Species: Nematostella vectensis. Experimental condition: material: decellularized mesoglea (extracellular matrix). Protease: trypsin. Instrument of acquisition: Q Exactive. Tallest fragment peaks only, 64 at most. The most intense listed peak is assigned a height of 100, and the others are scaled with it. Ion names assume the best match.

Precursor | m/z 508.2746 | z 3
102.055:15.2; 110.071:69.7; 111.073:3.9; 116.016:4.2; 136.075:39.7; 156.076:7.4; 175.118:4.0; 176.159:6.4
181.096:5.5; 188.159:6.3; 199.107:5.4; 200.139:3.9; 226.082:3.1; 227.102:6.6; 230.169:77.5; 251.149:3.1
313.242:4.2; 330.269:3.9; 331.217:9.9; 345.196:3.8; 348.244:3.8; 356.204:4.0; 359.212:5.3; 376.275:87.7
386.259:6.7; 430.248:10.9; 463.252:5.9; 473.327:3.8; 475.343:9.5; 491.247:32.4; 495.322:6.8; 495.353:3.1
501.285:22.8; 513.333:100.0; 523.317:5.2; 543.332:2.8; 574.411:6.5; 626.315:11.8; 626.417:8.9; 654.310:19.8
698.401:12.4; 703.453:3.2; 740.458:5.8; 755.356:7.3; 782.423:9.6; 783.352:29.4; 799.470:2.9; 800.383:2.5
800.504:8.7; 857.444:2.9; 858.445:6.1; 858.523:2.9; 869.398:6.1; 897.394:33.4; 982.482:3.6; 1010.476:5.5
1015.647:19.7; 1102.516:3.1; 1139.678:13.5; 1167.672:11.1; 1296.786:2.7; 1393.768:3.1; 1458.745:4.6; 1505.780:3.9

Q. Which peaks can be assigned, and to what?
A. [(513.333, "y2"), (376.275, "y1"), (230.169, "intact tag"), (110.071, "imm H"), (136.075, "imm Y"), (897.394, "b5"), (491.247, "b2"), (783.352, "b4"), (654.310, "b3"), (102.055, "imm E"), (626.315, "a3"), (331.217, "b1"), (626.417, "y3"), (755.356, "a4"), (495.322, "y2-H2O"), (869.398, "a5"), (463.252, "a2"), (740.458, "y4"), (1010.476, "b6"), (111.073, "imm H M+1"), (982.482, "a6"), (251.149, "internal LH")]

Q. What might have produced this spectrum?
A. [+229.1629]-TC[+57.0215]YENLHK[+229.1629]
Certainty: 99%
Lower-ranked matches: n/a

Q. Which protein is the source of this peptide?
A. Uncharacterized protein (NEMVEDRAFT_v1g246345, A7SNC2), residues 130 to 137.

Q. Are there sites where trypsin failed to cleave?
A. Zero missed sites.

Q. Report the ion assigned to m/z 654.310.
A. m/z 654.310: b3, the first 3 residues (TCY), charge 1+.

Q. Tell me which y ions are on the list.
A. y1, y2, y3 and y4.